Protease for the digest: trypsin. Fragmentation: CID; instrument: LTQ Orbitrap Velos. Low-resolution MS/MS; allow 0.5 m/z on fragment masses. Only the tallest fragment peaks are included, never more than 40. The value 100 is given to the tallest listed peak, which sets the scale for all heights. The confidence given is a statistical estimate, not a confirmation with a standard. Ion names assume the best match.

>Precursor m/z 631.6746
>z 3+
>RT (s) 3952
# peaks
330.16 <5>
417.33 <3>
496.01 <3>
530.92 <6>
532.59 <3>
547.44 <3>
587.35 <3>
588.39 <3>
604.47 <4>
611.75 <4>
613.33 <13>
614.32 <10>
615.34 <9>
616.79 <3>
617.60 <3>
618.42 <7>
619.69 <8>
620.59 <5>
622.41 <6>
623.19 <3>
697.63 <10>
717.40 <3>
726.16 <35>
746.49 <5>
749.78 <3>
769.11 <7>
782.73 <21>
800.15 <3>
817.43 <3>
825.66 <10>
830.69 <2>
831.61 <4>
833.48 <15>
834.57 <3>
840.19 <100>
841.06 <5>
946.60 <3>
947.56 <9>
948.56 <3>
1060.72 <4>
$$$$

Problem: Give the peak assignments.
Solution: 840.19 = y(15) 2+ | 726.16 = y(13) 2+ | 782.73 = y(14) 2+ | 833.48 = y(7) | 825.66 = b(15) 2+ | 697.63 = y(12) 2+ | 947.56 = b(9) | 618.42 = y(5) | 769.11 = b(14) 2+ | 530.92 = b(10) 2+ | 330.16 = b(3) | 746.49 = y(6) | 1060.72 = b(10) | 834.57 = y(7) iso1 | 948.56 = b(9) iso1 | 417.33 = y(7) 2+ | 946.60 = y(8) | 547.44 = y(9) 2+

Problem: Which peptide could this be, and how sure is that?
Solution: TLDLGGDKFISQFNLPK
Posterior probability: 99%

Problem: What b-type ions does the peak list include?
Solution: b3, b9, b10, b14 and b15.